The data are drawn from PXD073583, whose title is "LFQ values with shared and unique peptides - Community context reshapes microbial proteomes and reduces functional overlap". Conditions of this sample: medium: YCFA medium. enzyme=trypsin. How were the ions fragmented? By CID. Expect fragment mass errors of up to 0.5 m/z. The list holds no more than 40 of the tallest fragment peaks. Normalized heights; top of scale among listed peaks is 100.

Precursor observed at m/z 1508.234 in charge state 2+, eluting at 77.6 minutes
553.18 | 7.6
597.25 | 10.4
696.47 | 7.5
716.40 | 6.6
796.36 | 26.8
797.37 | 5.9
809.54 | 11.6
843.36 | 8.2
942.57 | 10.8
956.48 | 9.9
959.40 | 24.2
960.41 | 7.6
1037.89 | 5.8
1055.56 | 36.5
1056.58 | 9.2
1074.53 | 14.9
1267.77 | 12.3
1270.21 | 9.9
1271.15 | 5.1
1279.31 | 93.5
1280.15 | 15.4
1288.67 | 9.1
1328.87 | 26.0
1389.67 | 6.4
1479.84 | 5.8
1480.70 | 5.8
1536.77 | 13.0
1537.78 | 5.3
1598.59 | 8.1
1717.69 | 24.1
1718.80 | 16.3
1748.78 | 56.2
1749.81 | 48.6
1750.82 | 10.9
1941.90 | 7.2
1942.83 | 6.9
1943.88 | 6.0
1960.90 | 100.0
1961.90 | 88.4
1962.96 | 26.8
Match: VFIVPEQELPDPDFTTLDYPNPEDPK
Confidence: 0.90
Close rivals: none in contention
Molecular formula: C139H203N29O46; Cleavages seen: 11 of 25; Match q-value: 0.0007; Protein: Phosphoglucomutase (SAMN02745229_04039, A0A1M6G7G0); Position in protein: 261-286; Neutral mass: 3014.453 Da; Order not fixed by the main ion series: V1-I3, P5-E8, P10-D11, P12-D13, T16-L17, P20-K26
Ions assigned: 796.36 -> y7 | 959.40 -> y8 | 1074.53 -> y9 | 1288.67 -> y11 | 1389.67 -> y12 | 1536.77 -> y13 | 1748.78 -> y15 | 1960.90 -> y17 | 1279.31 -> y22 2+ | 1328.87 -> y23 2+ | 942.57 -> b8 | 1055.56 -> b9 | 1267.77 -> b11 | 1479.84 -> b13 | 1941.90 -> b17 | 1270.21 -> y22-H2O 2+ | 797.37 -> y7 iso1 | 960.41 -> y8 iso1 | 1056.58 -> b9 iso1 | 1480.70 -> b13 iso1 | 1537.78 -> y13 iso1 | 1749.81 -> y15 iso1 | 1961.90 -> y17 iso1